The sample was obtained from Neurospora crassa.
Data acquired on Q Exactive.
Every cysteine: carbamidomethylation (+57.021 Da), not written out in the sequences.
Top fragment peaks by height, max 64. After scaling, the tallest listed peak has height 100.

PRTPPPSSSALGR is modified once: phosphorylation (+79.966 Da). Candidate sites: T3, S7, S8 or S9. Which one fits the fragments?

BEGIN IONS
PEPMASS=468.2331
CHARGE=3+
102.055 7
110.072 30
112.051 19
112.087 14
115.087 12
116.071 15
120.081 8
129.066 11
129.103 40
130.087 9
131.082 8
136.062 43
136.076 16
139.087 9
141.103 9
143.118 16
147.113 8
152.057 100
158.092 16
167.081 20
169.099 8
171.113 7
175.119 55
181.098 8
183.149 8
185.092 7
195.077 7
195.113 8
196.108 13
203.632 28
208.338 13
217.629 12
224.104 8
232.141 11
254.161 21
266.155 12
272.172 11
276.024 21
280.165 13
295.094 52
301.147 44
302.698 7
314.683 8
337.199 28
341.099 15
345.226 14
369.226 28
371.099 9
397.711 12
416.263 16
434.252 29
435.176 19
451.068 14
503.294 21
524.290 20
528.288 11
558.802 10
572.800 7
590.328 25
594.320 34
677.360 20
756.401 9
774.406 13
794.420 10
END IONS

T3 accounts for b3 at 435.176, y7 at 677.360 and y8 at 774.406, which S7 cannot do. The assignment to T3 agrees with b3 at 435.176, y6 at 590.328 and y7 at 677.360, while the assignment to S8 does not. The ion evidence from y5 at 503.294, y6 at 590.328 and y7 at 677.360 matches a modified T3 and not a modification on S9. Localized to T3: PRT(+79.97)PPPSSSALGR.

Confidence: 99%
Peak annotations: imm R-17 112.087; y1-17 158.092; y1 175.119; b4-98^2+ 217.629; y2 232.141; b2 254.161; b5-98^2+ 266.155; b6-98^2+ 314.683; b3-98 337.199; y3 345.226; y4 416.263; b4-98 434.252; b3 435.176; y5 503.294; y6 590.328; y7 677.360; y8-18 756.401; y8 774.406